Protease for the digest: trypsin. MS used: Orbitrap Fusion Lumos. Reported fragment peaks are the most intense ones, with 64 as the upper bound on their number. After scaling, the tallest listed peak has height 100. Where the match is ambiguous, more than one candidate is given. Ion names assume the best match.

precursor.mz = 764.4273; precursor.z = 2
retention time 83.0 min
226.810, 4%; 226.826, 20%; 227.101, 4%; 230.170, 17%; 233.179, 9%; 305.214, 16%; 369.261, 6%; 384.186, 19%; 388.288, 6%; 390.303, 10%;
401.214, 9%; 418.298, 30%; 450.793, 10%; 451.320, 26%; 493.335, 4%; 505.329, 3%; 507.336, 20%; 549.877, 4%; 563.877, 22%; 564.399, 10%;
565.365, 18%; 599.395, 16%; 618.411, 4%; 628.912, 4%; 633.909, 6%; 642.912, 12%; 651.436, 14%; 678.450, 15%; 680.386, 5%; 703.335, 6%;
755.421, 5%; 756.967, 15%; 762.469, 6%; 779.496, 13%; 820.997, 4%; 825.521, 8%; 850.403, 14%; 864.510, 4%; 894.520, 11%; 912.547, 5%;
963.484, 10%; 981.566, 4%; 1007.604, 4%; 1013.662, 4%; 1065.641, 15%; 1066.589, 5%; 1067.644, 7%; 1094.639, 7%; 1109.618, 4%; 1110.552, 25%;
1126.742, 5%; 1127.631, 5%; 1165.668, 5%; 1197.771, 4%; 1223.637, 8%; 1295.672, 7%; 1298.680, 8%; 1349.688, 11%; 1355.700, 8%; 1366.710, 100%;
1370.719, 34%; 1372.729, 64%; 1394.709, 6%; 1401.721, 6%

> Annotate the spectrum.
418.298	b1
1110.552	y9
384.186	y3-NH3
565.365	b2
305.214	tag ion
678.450	b3
850.403	y7
390.303	a1
963.484	y8
401.214	y3
825.521	b4
703.335	y6
1127.631	b7
755.421	precursor-H2O 2+
912.547	b5
981.566	b6-H2O
1109.618	b7-H2O

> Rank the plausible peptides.
(+304.21)-LFIFSSQPER
Chance of being right: 99%
Looks chimeric with: (+304.21)-K(+304.21)YLLASLDQSLK(+304.21), charge 3, m/z 764.48; its peaks: y1 451.320, y2 564.399, y3 651.436, y4 779.496, y5 894.520, y6 1007.604, b3 1013.662, y7 1094.639, b4 1126.742, y8 1165.668